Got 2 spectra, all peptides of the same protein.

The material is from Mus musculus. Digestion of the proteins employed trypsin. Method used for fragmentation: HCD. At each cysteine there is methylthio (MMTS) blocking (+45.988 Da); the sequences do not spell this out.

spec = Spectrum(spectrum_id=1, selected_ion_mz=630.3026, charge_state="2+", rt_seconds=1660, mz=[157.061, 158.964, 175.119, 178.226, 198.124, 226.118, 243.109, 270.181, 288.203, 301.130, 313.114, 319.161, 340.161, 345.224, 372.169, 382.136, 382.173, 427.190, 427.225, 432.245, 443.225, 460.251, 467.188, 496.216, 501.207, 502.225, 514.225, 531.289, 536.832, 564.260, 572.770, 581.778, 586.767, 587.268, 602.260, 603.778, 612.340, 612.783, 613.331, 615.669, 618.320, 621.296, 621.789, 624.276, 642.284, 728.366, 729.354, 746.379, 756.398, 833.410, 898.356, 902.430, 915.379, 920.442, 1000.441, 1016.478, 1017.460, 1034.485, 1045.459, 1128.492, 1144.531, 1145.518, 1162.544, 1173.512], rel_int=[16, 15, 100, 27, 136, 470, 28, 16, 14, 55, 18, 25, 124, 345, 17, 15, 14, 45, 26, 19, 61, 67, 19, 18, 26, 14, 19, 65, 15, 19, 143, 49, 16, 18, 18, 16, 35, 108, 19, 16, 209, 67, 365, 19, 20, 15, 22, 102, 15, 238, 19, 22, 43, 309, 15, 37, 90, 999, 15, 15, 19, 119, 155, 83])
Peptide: PQNSSQSADGLR - 0.99
Labelled peaks: 175.119 [y1], 198.124 [a2], 226.118 [b2], 243.109 [internal-QN], 288.203 [y2], 340.161 [b3], 345.224 [y3], 427.190 [b4], 443.225 [y4-NH3], 460.251 [y4], 496.216 [b5-H2O], 514.225 [b5], 531.289 [y5], 572.770 [y11-H2O^2+], 581.778 [y11^2+], 618.320 [y6], 621.296 [parent-H2O^2+], 621.789 [parent-NH3^2+], 624.276 [b6-H2O], 642.284 [b6], 728.366 [y7-H2O], 729.354 [y7-NH3], 746.379 [y7], 833.410 [y8], 898.356 [b9-NH3], 902.430 [y9-H2O], 915.379 [b9], 920.442 [y9], 1016.478 [y10-H2O], 1017.460 [y10-NH3], 1034.485 [y10], 1144.531 [y11-H2O], 1145.518 [y11-NH3], 1162.544 [y11]

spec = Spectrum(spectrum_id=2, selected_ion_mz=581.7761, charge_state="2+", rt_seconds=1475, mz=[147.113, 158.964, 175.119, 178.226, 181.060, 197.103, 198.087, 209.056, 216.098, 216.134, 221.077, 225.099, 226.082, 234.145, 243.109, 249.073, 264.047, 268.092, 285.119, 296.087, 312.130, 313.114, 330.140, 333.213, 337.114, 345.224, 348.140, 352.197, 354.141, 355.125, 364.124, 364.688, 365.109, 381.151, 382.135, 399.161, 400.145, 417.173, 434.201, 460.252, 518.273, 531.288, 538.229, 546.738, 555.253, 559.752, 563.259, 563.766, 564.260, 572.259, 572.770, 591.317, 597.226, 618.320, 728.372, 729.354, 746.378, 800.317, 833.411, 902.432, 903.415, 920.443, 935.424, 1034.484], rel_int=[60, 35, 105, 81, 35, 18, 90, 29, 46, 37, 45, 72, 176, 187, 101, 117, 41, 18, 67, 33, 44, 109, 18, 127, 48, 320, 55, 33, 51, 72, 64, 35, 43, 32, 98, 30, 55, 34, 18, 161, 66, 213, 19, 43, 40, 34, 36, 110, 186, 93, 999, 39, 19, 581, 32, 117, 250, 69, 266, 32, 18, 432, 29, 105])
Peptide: QNSSQSADGLR - 0.99
Labelled peaks: 175.119 [y1], 198.087 [internal-SQ-H2O], 216.098 [internal-SQ], 225.099 [b2-H2O], 226.082 [b2-NH3], 243.109 [b2], 312.130 [b3-H2O], 313.114 [b3-NH3], 330.140 [b3], 345.224 [y3], 364.688 [y7-H2O^2+], 399.161 [b4-H2O], 400.145 [b4-NH3], 417.173 [b4], 460.252 [y4], 531.288 [y5], 572.770 [parent-H2O^2+], 618.320 [y6], 728.372 [y7-H2O], 729.354 [y7-NH3], 746.378 [y7], 800.317 [b8-H2O], 833.411 [y8], 902.432 [y9-H2O], 903.415 [y9-NH3], 920.443 [y9], 1034.484 [y10]

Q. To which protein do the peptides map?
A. Splicing factor U2AF 35 kDa subunit (U2af1, Q9D883).

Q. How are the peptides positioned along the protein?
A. PQNSSQSADGLR (55-66), QNSSQSADGLR (56-66).

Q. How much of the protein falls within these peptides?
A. Residues covered: 12; residues in the protein: 239; coverage: 5%.